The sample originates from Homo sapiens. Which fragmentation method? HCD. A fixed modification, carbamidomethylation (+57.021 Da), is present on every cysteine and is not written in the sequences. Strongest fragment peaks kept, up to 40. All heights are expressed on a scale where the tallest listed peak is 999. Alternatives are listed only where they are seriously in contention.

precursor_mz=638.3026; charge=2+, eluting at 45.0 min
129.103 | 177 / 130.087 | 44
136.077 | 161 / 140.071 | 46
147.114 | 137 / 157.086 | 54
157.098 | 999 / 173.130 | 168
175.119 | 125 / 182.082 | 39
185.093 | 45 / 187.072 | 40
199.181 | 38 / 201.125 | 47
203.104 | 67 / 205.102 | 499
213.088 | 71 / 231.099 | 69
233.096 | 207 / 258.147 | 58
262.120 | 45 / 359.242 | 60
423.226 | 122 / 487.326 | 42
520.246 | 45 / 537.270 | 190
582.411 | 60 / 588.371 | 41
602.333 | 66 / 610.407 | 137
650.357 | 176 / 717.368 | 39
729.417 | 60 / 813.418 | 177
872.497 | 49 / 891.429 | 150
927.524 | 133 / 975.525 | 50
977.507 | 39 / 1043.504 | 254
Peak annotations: 129.10 = y1-H2O | 130.09 = y1-NH3 | 136.08 = imm(Y) | 147.11 = y1 | 203.10 = internal TE-CO | 205.10 = a2 | 213.09 = internal TE-H2O | 231.10 = internal TE | 233.10 = b2 | 258.15 = y2-H2O | 262.12 = internal NF | 423.23 = y3 | 520.25 = y4-NH3 | 537.27 = y4 | 650.36 = y5 | 813.42 = y6 | 1043.50 = y8
Proposed sequence: TMTEYLNFEK
Chance of being right: 99%
PTMs: none
Chemical formula: C57H86N12O19S
Monoisotopic mass: 1274.5853 Da
Error: +4.2 ppm
Intensity explained: 50%
Bond coverage: 6 of 9
Species: Homo sapiens
Neutral mass: 1274.591 Da
Residues the ladder does not order: T1-M2, T3-E4, F8-E9